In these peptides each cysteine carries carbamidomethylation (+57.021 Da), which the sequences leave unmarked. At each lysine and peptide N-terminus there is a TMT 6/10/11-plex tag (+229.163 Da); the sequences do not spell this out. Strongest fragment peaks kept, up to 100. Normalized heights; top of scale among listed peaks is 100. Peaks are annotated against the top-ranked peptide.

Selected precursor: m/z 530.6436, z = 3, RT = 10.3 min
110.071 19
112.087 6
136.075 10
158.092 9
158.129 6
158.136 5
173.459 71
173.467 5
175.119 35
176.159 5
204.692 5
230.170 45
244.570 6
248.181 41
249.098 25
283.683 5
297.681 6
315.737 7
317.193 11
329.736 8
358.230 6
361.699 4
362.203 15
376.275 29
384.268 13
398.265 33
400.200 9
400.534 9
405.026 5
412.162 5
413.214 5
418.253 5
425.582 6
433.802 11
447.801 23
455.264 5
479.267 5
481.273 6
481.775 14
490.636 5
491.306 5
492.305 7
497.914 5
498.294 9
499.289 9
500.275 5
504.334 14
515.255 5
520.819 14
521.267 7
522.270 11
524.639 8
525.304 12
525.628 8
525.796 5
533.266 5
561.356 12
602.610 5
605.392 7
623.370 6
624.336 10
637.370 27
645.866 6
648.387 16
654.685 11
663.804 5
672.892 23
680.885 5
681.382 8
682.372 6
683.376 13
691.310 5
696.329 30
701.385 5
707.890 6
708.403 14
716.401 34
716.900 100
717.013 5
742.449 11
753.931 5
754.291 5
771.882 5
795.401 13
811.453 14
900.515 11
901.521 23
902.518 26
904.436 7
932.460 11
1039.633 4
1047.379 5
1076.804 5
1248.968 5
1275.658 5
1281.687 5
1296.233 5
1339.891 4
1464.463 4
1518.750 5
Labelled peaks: 230.170: cleaved tag, 175.119: y1, 398.265: b3 2+, 696.329: y6, 637.370: b7 2+, 672.892: b8 2+, 447.801: b4 2+, 110.071: immonium H, 520.819: b5-NH3 2+, 708.403: b9 2+, 795.401: y7, 317.193: y3, 932.460: y8, 136.075: immonium Y, 158.092: y1-NH3, 400.200: internal HVY, 524.639: precursor-H2O 3+, 329.736: b2 2+, 112.087: immonium R-NH3, 533.266: y5, 515.255: y5-H2O
Assignment: AKHVYSEAAR (prob. 99%)
Chemical formula: C65[13C]8H118N18[15N]2O19
Calculated monoisotopic mass: 1588.9091 Da
Precursor error: -0.1 ppm
Share of listed intensity explained: 30%
Backbone bonds with an ion: 7 of 9
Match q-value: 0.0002
From protein: N-acetylgalactosamine kinase (GALK2, Q01415)
Location: 332-341

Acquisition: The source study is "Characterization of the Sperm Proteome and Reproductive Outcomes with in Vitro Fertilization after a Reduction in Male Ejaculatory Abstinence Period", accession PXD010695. The sample material stems from Homo sapiens. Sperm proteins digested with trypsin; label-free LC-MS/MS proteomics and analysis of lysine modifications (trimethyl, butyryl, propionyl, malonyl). Protease used: trypsin. Spectra were acquired by HCD fragmentation; the instrument was Orbitrap Fusion.